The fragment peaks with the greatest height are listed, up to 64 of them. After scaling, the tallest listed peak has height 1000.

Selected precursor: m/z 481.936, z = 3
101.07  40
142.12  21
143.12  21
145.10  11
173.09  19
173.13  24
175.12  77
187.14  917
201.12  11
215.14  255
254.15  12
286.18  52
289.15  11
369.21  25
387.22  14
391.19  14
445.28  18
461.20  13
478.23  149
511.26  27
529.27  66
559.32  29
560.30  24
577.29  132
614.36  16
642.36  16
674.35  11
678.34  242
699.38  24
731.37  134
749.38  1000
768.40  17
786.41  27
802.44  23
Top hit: (+26.02)-RGTTSLGSVNAQVK (confidence 35%)
Measured neutral mass: 1442.786 Da
Fragment assignments:
  101.07 imm(Q)
  445.28 y4
  511.26 b5-H2O
  529.27 b5
  559.32 y5
  614.36 a6
  642.36 b6
  699.38 b7
  768.40 b8-H2O
  786.41 b8
  802.44 y8

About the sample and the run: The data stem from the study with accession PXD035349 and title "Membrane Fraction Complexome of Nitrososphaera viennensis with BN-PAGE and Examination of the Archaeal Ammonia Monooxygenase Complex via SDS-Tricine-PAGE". The biological source of the sample is Nitrososphaera viennensis EN76. The study characterises the membrane protein complexes of the ammonia-oxidizing archaeon Nitrososphaera viennensis to determine the subunit composition of the ammonia monooxygenase (AMO) complex. Membrane proteins from bioreactor-grown cells were separated by blue native PAGE, and gel bands were analysed by proteomics. The main AMO band was further resolved by SDS-Tricine-PAGE, and an AmoC band was digested with trypsin, chymotrypsin or GluC to distinguish AmoC homologs. The sample: strain: EN76; material: membrane fraction; medium: freshwater medium with ammonium chloride and pyruvate; setting: continuous bioreactor culture; extract: n-dodecyl-beta-D-maltoside solubilised membrane proteins, gel bands. The proteins were cleaved with trypsin. Recorded on Q Exactive HF. The software merged each recognised isotope cluster into one peak at charge 1.